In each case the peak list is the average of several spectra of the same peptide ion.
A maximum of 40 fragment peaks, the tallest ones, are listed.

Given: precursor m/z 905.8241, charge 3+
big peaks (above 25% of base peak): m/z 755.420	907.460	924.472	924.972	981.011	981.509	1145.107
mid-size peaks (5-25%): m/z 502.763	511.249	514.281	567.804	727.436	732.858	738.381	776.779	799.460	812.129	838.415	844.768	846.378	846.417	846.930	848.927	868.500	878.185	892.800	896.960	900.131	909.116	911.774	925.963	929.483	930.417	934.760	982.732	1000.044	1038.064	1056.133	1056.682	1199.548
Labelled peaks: 732.858: y13^2; 846.417: y15^2 +NI; 924.472: y17^2 +GV; 981.011: y18^2 +L; 1145.107: y21^2 +SQL; 514.281: b5; 755.420: b7 +QL; 868.500: b8 +L; 738.381: b7-17; 727.436: a7; 900.131: p-17^3; 846.930: y15^2 isotope; 924.972: y17^2 isotope; 981.509: y18^2 isotope
Leading candidate: ALELSQLLGVNISPTQVVHGHSPYR, very likely
Calculated monoisotopic mass: 2714.4504 Da | Residues whose order the peaks leave open: A1-L4, Q6-L7, G9-V10, N11-I12, S13-R25

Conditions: Organism: Zea mays. The method of fragmentation was CID.